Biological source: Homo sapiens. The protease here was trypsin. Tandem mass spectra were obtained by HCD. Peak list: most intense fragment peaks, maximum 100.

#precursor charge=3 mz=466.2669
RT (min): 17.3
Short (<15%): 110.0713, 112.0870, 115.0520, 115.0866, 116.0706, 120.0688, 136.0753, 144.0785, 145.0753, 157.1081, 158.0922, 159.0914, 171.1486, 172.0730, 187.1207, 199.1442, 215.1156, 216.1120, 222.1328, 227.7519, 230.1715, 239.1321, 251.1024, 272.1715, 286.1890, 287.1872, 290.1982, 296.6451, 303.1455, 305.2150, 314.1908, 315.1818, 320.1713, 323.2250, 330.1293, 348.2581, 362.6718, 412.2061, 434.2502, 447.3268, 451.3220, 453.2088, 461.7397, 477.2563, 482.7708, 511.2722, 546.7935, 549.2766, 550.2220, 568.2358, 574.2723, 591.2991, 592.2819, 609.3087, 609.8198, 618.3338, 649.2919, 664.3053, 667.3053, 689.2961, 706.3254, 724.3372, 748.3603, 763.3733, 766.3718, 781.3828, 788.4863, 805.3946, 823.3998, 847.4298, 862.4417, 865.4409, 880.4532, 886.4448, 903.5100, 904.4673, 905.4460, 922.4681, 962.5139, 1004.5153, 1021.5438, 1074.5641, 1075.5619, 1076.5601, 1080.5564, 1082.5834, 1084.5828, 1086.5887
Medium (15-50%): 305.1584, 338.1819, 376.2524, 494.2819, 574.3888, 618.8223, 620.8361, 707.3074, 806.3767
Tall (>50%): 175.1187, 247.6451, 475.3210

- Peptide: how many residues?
  9 amino acid residues.

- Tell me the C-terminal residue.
  Arginine, i.e. R.

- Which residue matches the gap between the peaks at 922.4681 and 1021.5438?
  They sit 99.0757 apart, and that matches valine (V) (residue mass 99.0684).

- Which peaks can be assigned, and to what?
  Imm-R-NH3	112.0870
Imm-Y	136.0753
y(1)-H2O	157.1081
y(1)-NH3	158.0922
internal VV-CO	171.1486
y(1)	175.1187
internal VV	199.1442
y(3)-NH3²⁺	239.1321
y(3)²⁺	247.6451
y(4)-NH3²⁺	296.6451
y(4)²⁺	305.1584
cleaved tag	305.2150
y(2)-NH3	314.1908
internal YR	320.1713
internal VDD	330.1293
a(1)	348.2581
y(5)²⁺	362.6718
b(1)	376.2524
y(6)²⁺	412.2061
a(2)	447.3268
y(7)²⁺	461.7397
b(2)	475.3210
y(3)-NH3	477.2563
y(3)	494.2819
y(8)²⁺	511.2722
internal DDYR	550.2220
b(3)	574.3888
y(4)-H2O	591.2991
y(4)-NH3	592.2819
y(4)	609.3087
y(5)-H2O	706.3254
y(5)-NH3	707.3074
y(5)	724.3372
b(5)	788.4863
y(6)-H2O	805.3946
y(6)-NH3	806.3767
y(6)	823.3998
b(6)	903.5100
y(7)-H2O	904.4673
y(7)-NH3	905.4460
y(7)	922.4681
y(8)-NH3	1004.5153
y(8)	1021.5438

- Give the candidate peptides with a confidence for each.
  #1 (+304.21)-AVVVDDYRR: 99%

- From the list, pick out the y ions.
  y1, y3, y4, y5, y6, y7 and y8.

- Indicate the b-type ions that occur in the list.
  b1, b2, b3, b5 and b6.

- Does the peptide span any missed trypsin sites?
  The sequence shows 1: after R8.